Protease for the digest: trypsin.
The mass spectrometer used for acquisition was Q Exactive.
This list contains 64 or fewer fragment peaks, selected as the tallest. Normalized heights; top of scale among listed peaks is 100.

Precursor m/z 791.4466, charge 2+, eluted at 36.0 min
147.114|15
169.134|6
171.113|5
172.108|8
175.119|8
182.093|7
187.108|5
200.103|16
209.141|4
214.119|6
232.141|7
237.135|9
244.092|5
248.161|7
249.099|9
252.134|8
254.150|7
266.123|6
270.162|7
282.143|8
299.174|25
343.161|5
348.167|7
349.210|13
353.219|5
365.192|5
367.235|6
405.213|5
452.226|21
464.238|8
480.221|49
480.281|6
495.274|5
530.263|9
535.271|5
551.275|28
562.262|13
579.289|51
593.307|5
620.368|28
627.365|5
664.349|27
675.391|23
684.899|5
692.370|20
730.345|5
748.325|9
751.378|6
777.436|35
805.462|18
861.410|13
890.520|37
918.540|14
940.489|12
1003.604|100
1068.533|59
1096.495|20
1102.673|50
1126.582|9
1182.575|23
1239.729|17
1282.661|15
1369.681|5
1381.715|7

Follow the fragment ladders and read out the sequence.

Neutral precursor mass: 1580.879 Da, from m/z 791.4466 at charge 2+.

y series, reading in from the C-terminus, initial value water plus a proton (19.018):
y1 147.114: +128.096 = K
y2 248.161: +101.047 = T
y3 349.210: +101.049 = T
y4 464.238: +115.028 = D
y5 551.275: +87.037 = S
y6 664.349: +113.074 = L/I
y7 777.436: +113.087 = L/I
y8 890.520: +113.084 = L/I
y9 1003.604: +113.084 = L/I
y10 1102.673: +99.069 = V
y11 1239.729: +137.056 = H
Step from the last y ion to MH+: 342.16 = a gap that this step does not resolve

b ions: N-terminus first, starting mass one proton (1.007):
b 343.161: +342.154 = a gap that this step does not resolve
b 480.221: +137.060 = H
b 579.289: +99.068 = V
b 692.370: +113.081 = L/I
b 805.462: +113.092 = L/I
b 918.540: +113.078 = L/I

These singly charged ions give only part of the sequence: (342.154 Da)HVLLLLSDTTK. L = Leu or Ile.

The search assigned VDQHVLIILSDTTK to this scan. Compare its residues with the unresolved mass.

The gap of 342.154 is VDQ, calculated 342.154.
Total: 1580.877 Da calculated, 1580.879 Da from the precursor.

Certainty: 99%
Fragment assignments: 147.114: y(1)+, 248.161: y(2)+, 349.210: y(3)+, 464.238: y(4)+, 551.275: y(5)+, 664.349: y(6)+, 777.436: y(7)+, 890.520: y(8)+, 1003.604: y(9)+, 1102.673: y(10)+, 1239.729: y(11)+, 620.368: y(11)++, 343.161: b(3)+, 480.221: b(4)+, 579.289: b(5)+, 692.370: b(6)+, 805.462: b(7)+, 918.540: b(8)+, 675.391: y(12)-H2O++, 562.262: b(5)-NH3+, 187.108: a(2)+, 452.226: a(4)+, 209.141: internal-HV-CO, 237.135: internal-HV, 244.092: internal-DQ, 266.123: internal-QH, 365.192: internal-QHV
Likely interfering peptide: QAVVNPENTFFSVK (2+), giving 200.103: b(2)+, 299.174: b(3)+, 480.281: y(4)+, 1068.533: y(9)+, 1182.575: y(10)+